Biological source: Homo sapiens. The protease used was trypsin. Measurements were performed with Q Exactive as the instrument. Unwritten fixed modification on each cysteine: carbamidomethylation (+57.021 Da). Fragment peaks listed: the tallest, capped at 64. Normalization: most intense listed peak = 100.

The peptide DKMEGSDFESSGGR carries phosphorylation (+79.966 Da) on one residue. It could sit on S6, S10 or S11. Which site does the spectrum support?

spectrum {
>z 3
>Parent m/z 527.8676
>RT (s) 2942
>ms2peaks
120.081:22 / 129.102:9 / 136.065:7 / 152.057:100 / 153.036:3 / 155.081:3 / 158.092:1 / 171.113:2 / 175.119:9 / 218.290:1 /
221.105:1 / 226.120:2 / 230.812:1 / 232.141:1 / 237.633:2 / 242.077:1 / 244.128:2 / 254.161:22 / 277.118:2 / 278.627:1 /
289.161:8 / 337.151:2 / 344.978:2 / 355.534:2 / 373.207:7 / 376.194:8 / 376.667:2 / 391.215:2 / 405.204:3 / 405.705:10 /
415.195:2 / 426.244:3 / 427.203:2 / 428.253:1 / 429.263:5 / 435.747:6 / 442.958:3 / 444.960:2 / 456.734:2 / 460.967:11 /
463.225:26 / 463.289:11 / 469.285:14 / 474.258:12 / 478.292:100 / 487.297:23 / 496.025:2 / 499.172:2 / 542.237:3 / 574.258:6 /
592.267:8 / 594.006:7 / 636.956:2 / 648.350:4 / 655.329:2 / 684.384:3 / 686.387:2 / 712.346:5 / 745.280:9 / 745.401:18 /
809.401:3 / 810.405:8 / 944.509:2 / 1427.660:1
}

The peptide is DKMEGS(ph)DFESSGGR, with the modification on S6. It is S6, and not S10, that fits y5 at 463.225 and y6 at 592.267. The modification must be on S6, not on S11, to fit y4 at 376.194, y5 at 463.225 and y6 at 592.267.

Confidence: high
Annotated peaks: 175.119 -> y1, 232.141 -> y2, 289.161 -> y3, 376.194 -> y4, 463.225 -> y5, 592.267 -> y6, 244.128 -> b2, 158.092 -> y1-NH3, 574.258 -> y6-H2O, 226.120 -> b2-H2O, 745.280 -> b7-H3PO4, 120.081 -> immonium F